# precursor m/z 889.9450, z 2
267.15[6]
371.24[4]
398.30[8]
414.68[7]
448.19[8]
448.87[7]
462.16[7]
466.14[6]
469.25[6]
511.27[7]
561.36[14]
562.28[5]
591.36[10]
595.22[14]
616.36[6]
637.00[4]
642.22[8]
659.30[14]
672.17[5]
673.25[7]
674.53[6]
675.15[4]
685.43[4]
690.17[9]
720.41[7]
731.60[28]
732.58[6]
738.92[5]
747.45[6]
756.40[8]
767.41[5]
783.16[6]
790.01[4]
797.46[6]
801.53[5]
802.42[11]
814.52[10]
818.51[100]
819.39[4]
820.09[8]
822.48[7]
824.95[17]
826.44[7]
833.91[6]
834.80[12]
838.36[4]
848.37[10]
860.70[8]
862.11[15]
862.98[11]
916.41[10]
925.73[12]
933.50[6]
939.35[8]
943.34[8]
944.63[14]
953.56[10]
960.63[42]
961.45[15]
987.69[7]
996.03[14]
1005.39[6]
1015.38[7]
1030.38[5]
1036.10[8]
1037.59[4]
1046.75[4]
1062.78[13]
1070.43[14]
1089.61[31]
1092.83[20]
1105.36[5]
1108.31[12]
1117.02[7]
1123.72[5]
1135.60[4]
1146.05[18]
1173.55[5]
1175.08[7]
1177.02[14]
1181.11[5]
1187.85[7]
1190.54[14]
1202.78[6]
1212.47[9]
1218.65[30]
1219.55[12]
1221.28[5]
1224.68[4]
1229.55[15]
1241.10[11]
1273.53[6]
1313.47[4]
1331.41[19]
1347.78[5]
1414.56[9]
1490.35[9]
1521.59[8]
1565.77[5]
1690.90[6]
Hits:
#1 VNW(+31.99)EEEAASGLLTSLK [85%]
Mods: dioxidation on W3
Theoretical neutral mass: 1777.8734 Da
Mass error: +1.1 ppm
Matched intensity: 37%
Bond coverage: 10 of 15
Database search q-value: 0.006
Observed mass: 1777.875 Da
Order not shown by the fragments: V1-N2, T13-K16
Matched peaks:
- 448.19: y4
- 561.36: y5 +L
- 674.53: y6 +L
- 731.60: y7 +G
- 818.51: y8 +S
- 960.63: y10 +AA
- 1089.61: y11 +E
- 1218.65: y12 +E
- 1347.78: y13 +E
- 1565.77: y14 +W(+31.99)
- 690.17: b5
- 819.39: b6 +E
- 961.45: b8 +AA
- 1105.36: b10 +SG
- 801.53: y8-NH3
- 673.25: b5-NH3
- 802.42: b6-NH3
- 943.34: b8-H2O
- 1030.38: b9-H2O
- 1190.54: a11
- 562.28: y5 isotope
- 732.58: y7 isotope
- 1219.55: y12 isotope

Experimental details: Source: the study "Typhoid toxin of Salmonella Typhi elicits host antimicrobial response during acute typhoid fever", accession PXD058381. The sample was prepared from Homo sapiens. Sample conditions: material: blood plasma, immunodepleted of 14 abundant proteins. The peptides result from digestion with trypsin. Mass spectrometer: LTQ Orbitrap Elite. Fragmentation method: CID. Fragment masses are of low resolution, good to about 0.5 m/z.